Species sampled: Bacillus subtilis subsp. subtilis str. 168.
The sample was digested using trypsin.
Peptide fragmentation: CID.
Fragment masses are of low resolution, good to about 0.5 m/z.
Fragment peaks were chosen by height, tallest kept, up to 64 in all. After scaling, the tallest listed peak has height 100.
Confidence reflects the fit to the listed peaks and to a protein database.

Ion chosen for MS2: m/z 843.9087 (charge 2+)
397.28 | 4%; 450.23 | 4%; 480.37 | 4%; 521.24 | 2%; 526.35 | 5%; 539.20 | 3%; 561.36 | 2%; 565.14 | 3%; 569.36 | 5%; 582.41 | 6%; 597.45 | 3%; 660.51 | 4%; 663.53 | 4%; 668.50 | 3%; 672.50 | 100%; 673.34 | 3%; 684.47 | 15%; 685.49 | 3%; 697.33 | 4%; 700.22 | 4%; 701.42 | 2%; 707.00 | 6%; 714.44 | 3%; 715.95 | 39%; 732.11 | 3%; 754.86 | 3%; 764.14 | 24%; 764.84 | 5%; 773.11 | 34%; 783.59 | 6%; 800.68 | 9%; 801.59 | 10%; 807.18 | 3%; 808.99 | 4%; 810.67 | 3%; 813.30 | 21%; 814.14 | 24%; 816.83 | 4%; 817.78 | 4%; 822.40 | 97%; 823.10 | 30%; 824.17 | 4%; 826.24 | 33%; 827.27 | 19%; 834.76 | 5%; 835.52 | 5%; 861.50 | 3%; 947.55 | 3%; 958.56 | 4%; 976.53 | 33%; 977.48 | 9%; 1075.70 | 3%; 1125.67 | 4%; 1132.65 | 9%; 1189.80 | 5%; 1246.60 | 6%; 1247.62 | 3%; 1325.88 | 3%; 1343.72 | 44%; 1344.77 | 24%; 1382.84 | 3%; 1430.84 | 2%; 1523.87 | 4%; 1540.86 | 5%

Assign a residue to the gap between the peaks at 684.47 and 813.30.
Observed difference: 128.83. Matching residue: glutamate (E). Residue mass: 129.04.

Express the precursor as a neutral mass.
In daltons, 1685.803, from (m/z − 1.00728) × 2.

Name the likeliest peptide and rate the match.
[+43.0058]-VNSPGGGVYESAEIHK
Confidence: 90%

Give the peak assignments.
y3 397.28
b5-H2O 480.37
y4 526.35
y5 597.45
y13++ 672.50
y6 684.47
y6 isotope 685.49
y14++ 715.95
y15-H2O++ 764.14
y15++ 773.11
y7 813.30
y8-H2O 958.56
y8 976.53
y8 isotope 977.48
y9 1075.70
y10 1132.65
y12 1246.60
y12 isotope 1247.62
y13 1343.72
y13 isotope 1344.77
y14 1430.84
b15-NH3 1523.87
b15 1540.86

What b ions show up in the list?
b15.

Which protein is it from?
Putative signal peptide peptidase SppA (sppA, O34525), residues 109 to 124.

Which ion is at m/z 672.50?
The peak at m/z 672.50 is assigned to y13++, which represents the last 13 residues (PGGGVYESAEIHK), charge 2+.

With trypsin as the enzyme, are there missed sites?
No.